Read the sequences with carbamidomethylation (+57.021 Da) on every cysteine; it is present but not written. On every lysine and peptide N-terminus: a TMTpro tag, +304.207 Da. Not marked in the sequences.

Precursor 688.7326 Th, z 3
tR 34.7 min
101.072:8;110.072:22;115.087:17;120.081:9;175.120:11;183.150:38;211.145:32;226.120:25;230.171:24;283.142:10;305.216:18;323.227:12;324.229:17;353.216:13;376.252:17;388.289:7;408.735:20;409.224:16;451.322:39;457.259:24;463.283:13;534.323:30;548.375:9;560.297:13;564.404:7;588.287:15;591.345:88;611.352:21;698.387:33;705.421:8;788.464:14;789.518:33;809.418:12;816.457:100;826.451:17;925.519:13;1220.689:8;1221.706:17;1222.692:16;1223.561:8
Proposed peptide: ASAGPQPLLVQSCK (prob. 99%)
Backbone bonds with an ion: 10 of 13
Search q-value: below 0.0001
Protein: Talin-1 (Tln1, P26039)
Organism: Mus musculus
Observed mass: 2063.176 Da
Residues whose order the peaks leave open: P5-Q6, P7-L9
Explained peaks: y1 (451.322); y2 (611.352); y3 (698.387); y4 (826.451); y5 (925.519); b1 (376.252); b2 (463.283); b3 (534.323); b4 (591.345); b6 (816.457); y4-NH3 (809.418); b10-NH3 (1221.706); a6 (788.464); PL-CO internal (183.150); PL internal (211.145); PQ internal (226.120); GPQ internal (283.142); PLL internal (324.229); immonium Q (101.072); tag ion (305.216)

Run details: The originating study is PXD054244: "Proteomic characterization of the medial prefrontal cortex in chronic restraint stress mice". Organism of origin: Mus musculus. Digestion was done with trypsin. Recorded on Orbitrap Fusion Lumos.